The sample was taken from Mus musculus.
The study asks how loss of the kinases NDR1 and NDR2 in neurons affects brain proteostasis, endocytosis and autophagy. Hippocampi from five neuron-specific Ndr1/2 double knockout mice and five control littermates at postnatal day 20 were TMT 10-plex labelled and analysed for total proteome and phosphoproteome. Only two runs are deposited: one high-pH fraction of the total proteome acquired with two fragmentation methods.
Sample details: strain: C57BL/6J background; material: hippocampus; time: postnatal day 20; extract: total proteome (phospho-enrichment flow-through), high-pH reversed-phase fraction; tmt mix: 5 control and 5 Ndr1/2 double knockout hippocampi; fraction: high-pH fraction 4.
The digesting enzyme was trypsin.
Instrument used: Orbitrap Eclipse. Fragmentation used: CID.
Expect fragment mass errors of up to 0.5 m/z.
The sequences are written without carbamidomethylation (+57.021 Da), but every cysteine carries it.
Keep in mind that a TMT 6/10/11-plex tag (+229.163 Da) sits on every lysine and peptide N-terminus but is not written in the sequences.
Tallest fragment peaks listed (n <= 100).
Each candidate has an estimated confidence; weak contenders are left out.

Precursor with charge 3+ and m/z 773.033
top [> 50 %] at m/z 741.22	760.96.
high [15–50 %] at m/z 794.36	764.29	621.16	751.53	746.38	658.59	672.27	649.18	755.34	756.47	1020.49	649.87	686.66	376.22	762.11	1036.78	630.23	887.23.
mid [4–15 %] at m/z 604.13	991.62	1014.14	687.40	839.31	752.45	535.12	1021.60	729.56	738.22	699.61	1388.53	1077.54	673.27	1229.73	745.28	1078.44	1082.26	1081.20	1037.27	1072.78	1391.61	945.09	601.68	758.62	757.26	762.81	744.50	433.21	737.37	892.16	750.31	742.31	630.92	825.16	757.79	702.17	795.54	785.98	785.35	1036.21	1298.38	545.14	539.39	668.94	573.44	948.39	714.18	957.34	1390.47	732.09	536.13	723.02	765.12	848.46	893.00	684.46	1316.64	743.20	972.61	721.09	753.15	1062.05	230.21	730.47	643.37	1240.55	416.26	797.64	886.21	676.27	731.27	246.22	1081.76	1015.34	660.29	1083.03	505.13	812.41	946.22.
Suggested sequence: SWTW[Trp->Kynurenin]PEGPEQTLHCEAR
ID confidence: medium, 75%
Other candidates: SW[Trp->Kynurenin]TWPEGPEQTLHCEAR, very low, 10%
Taxon: Mus musculus
Precursor neutral mass: 2316.077 Da
Peak assignments (top candidate): 246.22 -> y(2); 433.21 -> y(11)^3; 535.12 -> y(4); 621.16 -> y(10)^2; 643.37 -> b(9)-18^2; 649.18 -> y(11)^2; 672.27 -> y(5); 673.27 -> y(5) iso1; 757.79 -> b(11)-18^2; 762.81 -> y(13)^2; 785.35 -> y(6); 794.36 -> b(4); 795.54 -> b(4) iso1; 848.46 -> y(14)-18^2; 892.16 -> b(13)^2; 1020.49 -> b(6); 1021.60 -> b(6) iso1; 1036.78 -> b(15)^2; 1077.54 -> b(7); 1240.55 -> y(10)